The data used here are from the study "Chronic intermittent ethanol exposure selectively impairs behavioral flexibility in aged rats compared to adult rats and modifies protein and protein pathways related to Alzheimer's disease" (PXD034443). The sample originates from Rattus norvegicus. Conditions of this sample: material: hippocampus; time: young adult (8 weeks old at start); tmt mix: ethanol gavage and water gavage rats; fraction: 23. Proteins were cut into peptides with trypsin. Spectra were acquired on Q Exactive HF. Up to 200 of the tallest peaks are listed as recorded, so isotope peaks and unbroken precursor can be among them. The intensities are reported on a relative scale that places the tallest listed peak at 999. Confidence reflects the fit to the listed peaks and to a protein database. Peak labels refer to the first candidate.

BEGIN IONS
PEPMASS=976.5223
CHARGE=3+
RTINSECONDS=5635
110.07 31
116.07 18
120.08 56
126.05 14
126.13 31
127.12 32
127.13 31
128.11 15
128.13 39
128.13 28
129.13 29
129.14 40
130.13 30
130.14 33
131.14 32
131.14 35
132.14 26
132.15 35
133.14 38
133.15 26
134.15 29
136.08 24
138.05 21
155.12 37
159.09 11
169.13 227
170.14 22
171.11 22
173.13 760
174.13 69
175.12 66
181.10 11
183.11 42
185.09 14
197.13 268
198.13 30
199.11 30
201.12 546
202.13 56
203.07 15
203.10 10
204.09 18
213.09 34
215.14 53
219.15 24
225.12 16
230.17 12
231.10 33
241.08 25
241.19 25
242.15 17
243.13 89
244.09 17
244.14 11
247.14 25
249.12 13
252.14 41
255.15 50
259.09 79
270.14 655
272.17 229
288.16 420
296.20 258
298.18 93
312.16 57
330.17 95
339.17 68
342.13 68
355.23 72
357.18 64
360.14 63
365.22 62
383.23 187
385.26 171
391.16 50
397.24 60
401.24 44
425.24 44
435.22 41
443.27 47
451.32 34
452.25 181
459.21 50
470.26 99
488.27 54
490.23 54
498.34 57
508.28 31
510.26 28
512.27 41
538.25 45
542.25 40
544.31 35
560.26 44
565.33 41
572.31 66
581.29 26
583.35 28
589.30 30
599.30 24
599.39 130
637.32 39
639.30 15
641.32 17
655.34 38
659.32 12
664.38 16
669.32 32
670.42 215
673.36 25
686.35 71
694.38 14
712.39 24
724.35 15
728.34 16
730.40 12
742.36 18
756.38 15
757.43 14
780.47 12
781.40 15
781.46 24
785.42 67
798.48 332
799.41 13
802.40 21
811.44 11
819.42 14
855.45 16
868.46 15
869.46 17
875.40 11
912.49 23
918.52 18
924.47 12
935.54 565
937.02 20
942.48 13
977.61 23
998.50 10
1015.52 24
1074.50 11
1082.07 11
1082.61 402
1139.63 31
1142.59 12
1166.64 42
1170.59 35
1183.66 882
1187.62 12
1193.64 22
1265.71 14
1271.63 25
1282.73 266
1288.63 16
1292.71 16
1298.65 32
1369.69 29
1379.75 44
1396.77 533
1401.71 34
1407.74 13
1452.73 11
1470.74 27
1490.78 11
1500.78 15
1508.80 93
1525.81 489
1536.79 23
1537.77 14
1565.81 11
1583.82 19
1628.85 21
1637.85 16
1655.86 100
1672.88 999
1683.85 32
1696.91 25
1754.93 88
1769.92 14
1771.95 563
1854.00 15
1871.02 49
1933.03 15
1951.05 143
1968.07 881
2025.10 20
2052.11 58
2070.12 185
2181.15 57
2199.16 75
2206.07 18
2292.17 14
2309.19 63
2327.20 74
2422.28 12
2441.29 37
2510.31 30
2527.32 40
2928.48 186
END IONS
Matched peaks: y1 +R 175.12; y2 +P 272.17; y3 +L 385.26; y4 +I 498.34; y5 +T 599.39; y6 +A 670.42; y7 +Q 798.48; y8 +H 935.54; y9 +F 1082.61; y10 +T 1183.66; y11 +V 1282.73; y12 +N 1396.77; y13 +E 1525.81; y14 +F 1672.88; y15 +V 1771.95; y16 +V 1871.02; y17 +P 1968.07; y20 +EET 2327.20; y22 +SL 2527.32; b2 +SL 201.12; b3 +S 288.16; b4 +L 401.24; b5 +S 488.27; b7 +LE 730.40; y2-NH3 255.15; y7-H2O 780.47; y7-NH3 781.46; y8-NH3 918.52; y10-NH3 1166.64; y11-NH3 1265.71; y12-NH3 1379.75; y13-NH3 1508.80; y14-NH3 1655.86; y15-NH3 1754.93; y16-NH3 1854.00; y17-NH3 1951.05; y18-NH3 2052.11; y19-NH3 2181.15; y20-H2O 2309.19; y21-H2O 2422.28; y22-NH3 2510.31; b2-H2O 183.11; b3-H2O 270.14; b4-H2O 383.23; b5-H2O 470.26; b6-H2O 583.35; b7-H2O 712.39; b9-H2O 942.48; a2 173.13; int PV-CO 169.13; int TP-CO 171.11; int TP-H2O 181.10; int PV 197.13; int TP 199.11; int ET-CO 203.10; int ET-H2O 213.09; int TI 215.14; int VF-CO 219.15; int LE-H2O 225.12; int ET 231.10; int EE-H2O 241.08; int LE 243.13; int EN 244.09; int VF 247.14; int TF 249.12; int EE 259.09; int PVV 296.20; int TPV 298.18; int SLE-H2O 312.16; int SLE 330.17; int EET-H2O 342.13; int EET 360.14; int FEN 391.16; int TPVV 397.24; int SLEE 459.21; int VFEN 490.23; int PVVFE 572.31; int PVVFEN 686.35; Imm-H 110.07; Imm-F 120.08; reporter ion 126.13; reporter ion 127.12; reporter ion 127.13; reporter ion 128.13; reporter ion 128.13; reporter ion 129.13; reporter ion 129.14; reporter ion 130.13; reporter ion 130.14; reporter ion 131.14; reporter ion 131.14; reporter ion 132.14; reporter ion 132.15; reporter ion 133.14; reporter ion 133.15; reporter ion 134.15; int PV-CO iso1 170.14; a2 iso1 174.13; int PV iso1 198.13; b2 iso1 202.13; int LE iso1 244.14
Proposed peptide: SLSLSLEETPVVFENVTFHQATILPR
P(correct): 99%
Modified residues: none | Formula: C133H211N33O41 | Mass error: +0.4 ppm | Matched intensity: 82% | Protein match: Fatty acid synthase (Fasn, P12785) | Protein positions: 902-927 | Measured neutral mass: 2926.545 Da | Order taken from the database: S1-L2, E8-T9